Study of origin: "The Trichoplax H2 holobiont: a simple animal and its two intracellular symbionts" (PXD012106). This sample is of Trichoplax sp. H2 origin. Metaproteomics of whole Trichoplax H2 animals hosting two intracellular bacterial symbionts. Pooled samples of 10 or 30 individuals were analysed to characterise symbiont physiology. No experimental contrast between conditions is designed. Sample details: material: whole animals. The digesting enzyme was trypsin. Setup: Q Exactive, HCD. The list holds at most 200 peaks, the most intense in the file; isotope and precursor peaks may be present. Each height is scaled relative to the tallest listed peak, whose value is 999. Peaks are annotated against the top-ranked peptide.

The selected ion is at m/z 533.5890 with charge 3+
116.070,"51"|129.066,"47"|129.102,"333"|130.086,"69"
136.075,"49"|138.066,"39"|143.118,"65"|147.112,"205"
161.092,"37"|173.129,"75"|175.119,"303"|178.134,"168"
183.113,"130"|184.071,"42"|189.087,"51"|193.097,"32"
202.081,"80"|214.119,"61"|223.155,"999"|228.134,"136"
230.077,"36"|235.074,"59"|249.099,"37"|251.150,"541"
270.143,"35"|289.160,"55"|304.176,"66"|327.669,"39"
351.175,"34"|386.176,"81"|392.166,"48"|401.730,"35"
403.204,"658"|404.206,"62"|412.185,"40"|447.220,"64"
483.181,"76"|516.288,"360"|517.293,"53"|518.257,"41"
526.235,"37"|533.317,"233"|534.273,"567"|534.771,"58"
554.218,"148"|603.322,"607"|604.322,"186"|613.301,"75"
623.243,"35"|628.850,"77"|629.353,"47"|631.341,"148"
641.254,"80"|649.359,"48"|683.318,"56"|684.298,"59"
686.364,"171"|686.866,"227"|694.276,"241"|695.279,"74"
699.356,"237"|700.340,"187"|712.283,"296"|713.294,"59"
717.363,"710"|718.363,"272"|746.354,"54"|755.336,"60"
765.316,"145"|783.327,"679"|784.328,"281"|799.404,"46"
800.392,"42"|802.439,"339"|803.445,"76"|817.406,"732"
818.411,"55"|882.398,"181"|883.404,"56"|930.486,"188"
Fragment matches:
175.119: y1 +R
289.160: y2 +N
403.204: y3 +N
516.288: y4 +L
603.322: y5 +S
717.363: y6 +N
483.181: b4
554.218: b5 +A
641.254: b6 +S
712.283: b7 +A
783.327: b8 +A
392.166: b8 2+
882.398: b9 +V
386.176: y3-NH3
699.356: y6-H2O
700.340: y6-NH3
799.404: y7-NH3
683.318: y13-NH3 2+
623.243: b6-H2O
694.276: b7-H2O
765.316: b8-H2O
189.087: a2
684.298: a7
755.336: a8
184.071: int NS-H2O
202.081: int NS
214.119: int VN
228.134: int LN
404.206: y3 M+1
517.293: y4 M+1
604.322: y5 M+1
695.279: b7-H2O M+1
718.363: y6 M+1
784.328: b8 M+1
883.404: b9 M+1
First choice: SEEHASAAVNSLNNR
ID confidence: 0.99
Mods: none
Theoretical neutral mass: 1597.7445 Da
Share of listed intensity explained: 51%
Bonds covered: 11 of 14
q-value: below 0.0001
From protein: Uncharacterized protein (TRIADDRAFT_33482, B3SCV1)
Position in protein: 120-134
Residues whose order the peaks leave open: S1-H4
Probable co-eluting peptide: HIADLAGNEK, 2+, precursor 534.28. Ions: y1 147.112, b2 251.150, y4 447.220, y5 518.257, y6 631.341, y8 817.406, y9 930.486